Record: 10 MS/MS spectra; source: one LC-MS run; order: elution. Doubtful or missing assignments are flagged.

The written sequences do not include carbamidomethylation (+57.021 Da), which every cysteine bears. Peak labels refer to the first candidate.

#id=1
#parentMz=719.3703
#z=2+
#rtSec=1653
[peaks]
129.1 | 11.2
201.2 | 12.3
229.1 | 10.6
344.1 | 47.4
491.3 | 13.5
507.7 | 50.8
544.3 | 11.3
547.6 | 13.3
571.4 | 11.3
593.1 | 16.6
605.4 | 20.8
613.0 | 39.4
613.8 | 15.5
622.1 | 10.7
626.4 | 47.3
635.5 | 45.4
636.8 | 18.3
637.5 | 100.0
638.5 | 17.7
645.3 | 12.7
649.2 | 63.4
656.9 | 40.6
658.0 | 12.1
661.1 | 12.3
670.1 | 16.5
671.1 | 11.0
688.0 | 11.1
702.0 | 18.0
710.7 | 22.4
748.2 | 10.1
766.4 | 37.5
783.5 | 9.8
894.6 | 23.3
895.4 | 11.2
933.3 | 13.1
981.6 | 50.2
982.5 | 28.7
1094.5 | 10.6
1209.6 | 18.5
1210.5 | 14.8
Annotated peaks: a2 at 201.2 | b2 at 229.1 | b3 at 344.1 | y8++ at 491.3 | b5 at 544.3 | y10++ at 605.4 | y5 at 637.5 | y5 M+1 at 638.5 | y11-H2O++ at 661.1 | y11++ at 670.1 | prec-H2O++ at 710.7 | y6 at 766.4 | b7-H2O at 783.5 | y7 at 894.6 | y7 M+1 at 895.4 | y8 at 981.6 | y8 M+1 at 982.5 | y9 at 1094.5 | y10 at 1209.6 | y10 M+1 at 1210.5
Matches:
1) VEDLSKEPHVER: near certain, 99%
Theoretical neutral mass: 1436.7260 Da
Mass error: +0.1 ppm
Backbone bonds with an ion: 7 of 11
Order not shown by the fragments: P8-R12

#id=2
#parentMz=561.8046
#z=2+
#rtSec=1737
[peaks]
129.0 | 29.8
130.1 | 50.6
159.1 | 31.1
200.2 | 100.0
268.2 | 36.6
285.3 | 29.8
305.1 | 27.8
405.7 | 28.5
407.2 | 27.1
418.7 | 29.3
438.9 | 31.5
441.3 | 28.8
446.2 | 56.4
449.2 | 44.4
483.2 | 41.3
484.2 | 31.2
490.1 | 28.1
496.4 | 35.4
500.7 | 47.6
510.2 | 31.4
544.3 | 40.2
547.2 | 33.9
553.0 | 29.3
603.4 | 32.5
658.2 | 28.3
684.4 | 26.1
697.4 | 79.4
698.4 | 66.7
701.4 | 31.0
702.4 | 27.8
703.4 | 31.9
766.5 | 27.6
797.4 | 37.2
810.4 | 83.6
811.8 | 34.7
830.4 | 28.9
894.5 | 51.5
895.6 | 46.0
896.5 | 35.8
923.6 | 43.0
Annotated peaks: b2 at 129.0 | b3 at 200.2 | a4 or y3-H2O at 285.3 | y7++ at 405.7 | prec-H2O++ at 553.0 | y6 at 697.4 | y7 at 810.4 | y8 at 923.6
Matches:
1) GAALLHQEGAR: likely, 75%

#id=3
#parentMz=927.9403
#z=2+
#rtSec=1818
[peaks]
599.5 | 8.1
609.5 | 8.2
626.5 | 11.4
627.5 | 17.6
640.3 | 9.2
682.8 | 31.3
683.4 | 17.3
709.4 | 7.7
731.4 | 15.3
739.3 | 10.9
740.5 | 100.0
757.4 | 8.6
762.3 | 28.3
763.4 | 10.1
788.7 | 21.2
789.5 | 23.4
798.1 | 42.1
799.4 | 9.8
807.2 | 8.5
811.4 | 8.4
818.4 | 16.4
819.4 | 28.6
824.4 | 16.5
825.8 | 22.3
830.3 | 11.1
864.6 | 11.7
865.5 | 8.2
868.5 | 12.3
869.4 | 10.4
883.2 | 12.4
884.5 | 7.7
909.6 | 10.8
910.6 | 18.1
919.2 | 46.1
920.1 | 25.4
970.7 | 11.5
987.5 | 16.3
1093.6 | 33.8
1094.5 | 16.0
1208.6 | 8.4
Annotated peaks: y14++ at 682.8 | y15++ at 740.5 | b6 at 762.3 | b6 M+1 at 763.4 | y16++ at 798.1 | b7 at 819.4 | y9 at 868.5 | prec-H2O++ at 919.2 | b9 at 987.5 | y12 at 1093.6 | y12 M+1 at 1094.5 | y13 at 1208.6
Matches:
1) YPDDRDGPAPPGNVGATR: very likely, 90%
Theoretical neutral mass: 1853.8656 Da
Mass error: +0.2 ppm
Backbone bonds with an ion: 7 of 17
Order not shown by the fragments: Y1-P2, P8-A9, P10-R18

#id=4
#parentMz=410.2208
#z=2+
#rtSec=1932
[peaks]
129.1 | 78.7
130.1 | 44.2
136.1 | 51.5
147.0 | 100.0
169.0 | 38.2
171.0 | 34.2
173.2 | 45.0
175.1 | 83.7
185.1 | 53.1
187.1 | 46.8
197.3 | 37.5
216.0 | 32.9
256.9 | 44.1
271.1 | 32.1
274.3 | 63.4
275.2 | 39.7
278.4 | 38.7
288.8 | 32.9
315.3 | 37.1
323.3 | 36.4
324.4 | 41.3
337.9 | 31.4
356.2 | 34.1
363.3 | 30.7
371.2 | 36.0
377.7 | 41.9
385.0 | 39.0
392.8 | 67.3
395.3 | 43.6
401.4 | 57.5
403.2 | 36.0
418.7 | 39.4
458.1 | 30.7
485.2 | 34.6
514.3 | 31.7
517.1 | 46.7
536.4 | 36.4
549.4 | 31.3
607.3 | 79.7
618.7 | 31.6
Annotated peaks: no ion series assigned
Matches: not identified

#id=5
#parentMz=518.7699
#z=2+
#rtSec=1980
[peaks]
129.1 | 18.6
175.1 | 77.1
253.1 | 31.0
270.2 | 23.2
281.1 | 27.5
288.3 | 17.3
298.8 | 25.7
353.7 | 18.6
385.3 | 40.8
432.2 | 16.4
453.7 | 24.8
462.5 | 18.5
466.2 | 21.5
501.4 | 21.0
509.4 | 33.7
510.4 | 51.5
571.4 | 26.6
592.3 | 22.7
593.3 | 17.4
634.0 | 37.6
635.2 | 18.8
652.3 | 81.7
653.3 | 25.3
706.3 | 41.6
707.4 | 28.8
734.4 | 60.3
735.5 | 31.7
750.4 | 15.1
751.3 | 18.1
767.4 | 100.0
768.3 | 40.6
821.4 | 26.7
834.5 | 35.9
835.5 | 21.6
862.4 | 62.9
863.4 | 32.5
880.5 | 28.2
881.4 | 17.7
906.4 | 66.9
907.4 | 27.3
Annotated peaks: y1 at 175.1 | b2-NH3 at 253.1 | b2 at 270.2 | b3 at 385.3 | y6++ at 462.5 | y3 at 466.2 | b4 at 571.4 | y4 at 652.3 | y4 M+1 at 653.3 | b5 at 734.4 | b5 M+1 at 735.5 | y5-NH3 at 750.4 | y5 at 767.4 | y5 M+1 at 768.3 | b6 at 862.4 | b6 M+1 at 863.4
Matches:
1) IRDWYQR: very likely, 90%
Theoretical neutral mass: 1035.5250 Da
Mass error: +0.2 ppm
Backbone bonds with an ion: 6 of 6
Order not shown by the fragments: none

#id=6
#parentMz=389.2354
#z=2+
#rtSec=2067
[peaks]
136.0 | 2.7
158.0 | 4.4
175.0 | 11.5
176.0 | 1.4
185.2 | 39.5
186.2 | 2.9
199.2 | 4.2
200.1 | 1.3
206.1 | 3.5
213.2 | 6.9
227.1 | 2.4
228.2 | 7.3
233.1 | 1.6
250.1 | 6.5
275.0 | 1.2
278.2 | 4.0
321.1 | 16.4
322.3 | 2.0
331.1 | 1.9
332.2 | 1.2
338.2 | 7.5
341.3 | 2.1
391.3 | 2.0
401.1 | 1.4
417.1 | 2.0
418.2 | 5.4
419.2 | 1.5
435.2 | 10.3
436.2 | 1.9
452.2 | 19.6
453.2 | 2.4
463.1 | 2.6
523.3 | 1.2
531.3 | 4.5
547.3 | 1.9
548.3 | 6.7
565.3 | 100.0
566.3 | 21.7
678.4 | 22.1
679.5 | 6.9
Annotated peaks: no ion series assigned
Matches: none found

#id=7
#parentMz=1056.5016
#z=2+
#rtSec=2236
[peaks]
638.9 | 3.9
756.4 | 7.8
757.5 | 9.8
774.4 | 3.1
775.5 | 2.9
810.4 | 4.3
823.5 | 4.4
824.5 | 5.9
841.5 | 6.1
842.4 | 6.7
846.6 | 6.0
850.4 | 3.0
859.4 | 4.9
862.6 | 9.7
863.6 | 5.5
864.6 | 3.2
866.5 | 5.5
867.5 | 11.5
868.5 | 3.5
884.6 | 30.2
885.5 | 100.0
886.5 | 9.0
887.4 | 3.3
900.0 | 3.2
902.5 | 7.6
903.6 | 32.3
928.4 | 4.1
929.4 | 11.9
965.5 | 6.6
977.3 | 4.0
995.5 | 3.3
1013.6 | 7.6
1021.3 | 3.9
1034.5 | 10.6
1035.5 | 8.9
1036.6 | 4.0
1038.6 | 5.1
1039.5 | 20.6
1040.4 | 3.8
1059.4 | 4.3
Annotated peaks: no ion series assigned
Matches: unknown

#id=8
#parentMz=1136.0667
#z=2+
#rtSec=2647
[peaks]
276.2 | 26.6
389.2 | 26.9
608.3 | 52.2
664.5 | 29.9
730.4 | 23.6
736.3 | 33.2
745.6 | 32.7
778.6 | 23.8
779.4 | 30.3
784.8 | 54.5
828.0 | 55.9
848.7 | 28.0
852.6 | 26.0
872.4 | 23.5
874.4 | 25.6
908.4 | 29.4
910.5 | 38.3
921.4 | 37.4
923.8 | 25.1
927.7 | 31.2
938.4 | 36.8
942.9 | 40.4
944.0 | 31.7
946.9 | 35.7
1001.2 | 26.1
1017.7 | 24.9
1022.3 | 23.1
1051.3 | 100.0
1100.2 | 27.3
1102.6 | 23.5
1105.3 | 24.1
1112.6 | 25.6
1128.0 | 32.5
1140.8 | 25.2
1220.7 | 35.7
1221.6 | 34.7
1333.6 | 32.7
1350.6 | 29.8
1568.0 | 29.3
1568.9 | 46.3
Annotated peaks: y2 at 276.2 | y3 at 389.2 | y13++ at 736.3 | y14++ at 784.8 | y15++ at 828.0 | y8 at 921.4 | b9 at 938.4 | y17++ at 942.9 | b10 or y19++ at 1051.3 | prec-NH3++ at 1128.0 | y11 at 1220.7 | y11 M+1 at 1221.6 | y12 at 1333.6 | b13 at 1350.6 | y14 at 1568.0
Matches:
1) AVTDTESPHLGEITCGTLLEK: near certain, 99%
Theoretical neutral mass: 2270.1100 Da
Mass error: +3.9 ppm
Backbone bonds with an ion: 9 of 20
Order not shown by the fragments: A1-D4, T5-E6, G11-I13, T14-L18, E20-K21

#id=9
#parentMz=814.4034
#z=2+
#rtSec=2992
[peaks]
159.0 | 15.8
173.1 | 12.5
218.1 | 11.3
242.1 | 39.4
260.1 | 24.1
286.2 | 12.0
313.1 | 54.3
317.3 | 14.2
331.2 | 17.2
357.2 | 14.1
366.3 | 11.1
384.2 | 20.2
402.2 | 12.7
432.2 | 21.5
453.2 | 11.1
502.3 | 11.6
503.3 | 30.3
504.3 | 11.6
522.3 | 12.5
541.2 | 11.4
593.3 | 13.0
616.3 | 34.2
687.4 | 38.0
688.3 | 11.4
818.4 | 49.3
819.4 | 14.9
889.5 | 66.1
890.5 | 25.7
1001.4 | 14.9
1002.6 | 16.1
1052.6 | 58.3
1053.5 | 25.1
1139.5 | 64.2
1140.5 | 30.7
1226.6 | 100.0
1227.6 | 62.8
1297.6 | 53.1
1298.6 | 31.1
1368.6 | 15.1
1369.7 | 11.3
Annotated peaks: b3-H2O at 242.1 | b3 at 260.1 | b4-H2O at 313.1 | y3 or b4 at 331.2 | y4 at 432.2 | y9 at 1053.5 | y11 at 1297.6 | y11 M+1 at 1298.6 | y12 at 1368.6 | y12 M+1 at 1369.7
Matches:
1) STAAPFFDVLM(ox)TSPK: toss-up, 55%

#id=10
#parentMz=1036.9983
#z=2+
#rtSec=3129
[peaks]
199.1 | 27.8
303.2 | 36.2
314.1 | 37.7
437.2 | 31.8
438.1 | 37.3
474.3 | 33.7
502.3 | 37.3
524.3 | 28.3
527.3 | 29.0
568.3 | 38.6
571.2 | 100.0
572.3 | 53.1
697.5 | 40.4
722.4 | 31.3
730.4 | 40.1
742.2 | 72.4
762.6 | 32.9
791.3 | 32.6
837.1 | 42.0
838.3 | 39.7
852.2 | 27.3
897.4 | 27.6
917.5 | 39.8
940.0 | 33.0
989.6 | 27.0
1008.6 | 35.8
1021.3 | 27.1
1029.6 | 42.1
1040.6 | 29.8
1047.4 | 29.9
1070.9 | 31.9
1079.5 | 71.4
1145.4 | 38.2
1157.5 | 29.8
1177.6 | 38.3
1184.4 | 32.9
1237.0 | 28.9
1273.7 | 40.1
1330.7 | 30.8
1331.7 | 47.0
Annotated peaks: b3 at 314.1 | y4 at 502.3 | y6 at 730.4 | b9 at 897.4 | y8 at 1047.4 | b11 at 1157.5 | y10 at 1273.7 | y11 at 1330.7
Matches:
1) IAENGEEGPEMWLDLELK: very likely, 90%
Theoretical neutral mass: 2071.9772 Da
Mass error: +2.3 ppm
Backbone bonds with an ion: 8 of 17
Order not shown by the fragments: I1-E3, N4-E7, L13-D14, L15-K18

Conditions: The sample was obtained from Arabidopsis thaliana. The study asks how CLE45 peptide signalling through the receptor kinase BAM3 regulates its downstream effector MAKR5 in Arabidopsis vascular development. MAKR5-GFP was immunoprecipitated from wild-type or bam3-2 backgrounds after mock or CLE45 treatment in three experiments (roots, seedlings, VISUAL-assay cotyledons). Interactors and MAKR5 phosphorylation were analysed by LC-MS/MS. Sample conditions: treatment: CLE45 peptide; material: roots; dose: 20 nM; time: 3 h treatment; extract: anti-GFP immunoprecipitate, gel lane 15-250 kDa. The peptides result from digestion with trypsin. Note that the instrument was Orbitrap Fusion. Fragment tolerance: 0.5 m/z.